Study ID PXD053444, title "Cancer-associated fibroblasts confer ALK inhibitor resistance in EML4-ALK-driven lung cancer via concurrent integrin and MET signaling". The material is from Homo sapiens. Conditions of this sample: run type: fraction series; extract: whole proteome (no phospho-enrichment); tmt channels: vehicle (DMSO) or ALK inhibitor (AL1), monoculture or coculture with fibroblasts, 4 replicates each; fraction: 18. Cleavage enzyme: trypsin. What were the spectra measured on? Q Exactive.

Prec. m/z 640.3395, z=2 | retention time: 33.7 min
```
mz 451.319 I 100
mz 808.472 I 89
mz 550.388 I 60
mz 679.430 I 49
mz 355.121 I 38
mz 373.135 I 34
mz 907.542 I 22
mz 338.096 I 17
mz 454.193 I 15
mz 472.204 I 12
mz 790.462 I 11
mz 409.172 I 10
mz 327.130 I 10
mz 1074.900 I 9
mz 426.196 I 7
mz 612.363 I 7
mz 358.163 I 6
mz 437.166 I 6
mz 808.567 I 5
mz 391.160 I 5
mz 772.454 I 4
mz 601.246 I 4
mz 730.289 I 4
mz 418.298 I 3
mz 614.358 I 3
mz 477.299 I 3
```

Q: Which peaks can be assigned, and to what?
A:
mz,ion
451.319,y1 +K(+304.21)
550.388,y2 +V
679.430,y3 +E
808.472,y4 +E
907.542,y5 +V
373.135,b3 +ENE
472.204,b4 +V
601.246,b5 +E
730.289,b6 +E
790.462,y4-18
355.121,b3-18
454.193,b4-18
358.163,int(EVE)

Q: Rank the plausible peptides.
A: ENEVEEVK(+304.21) - near certain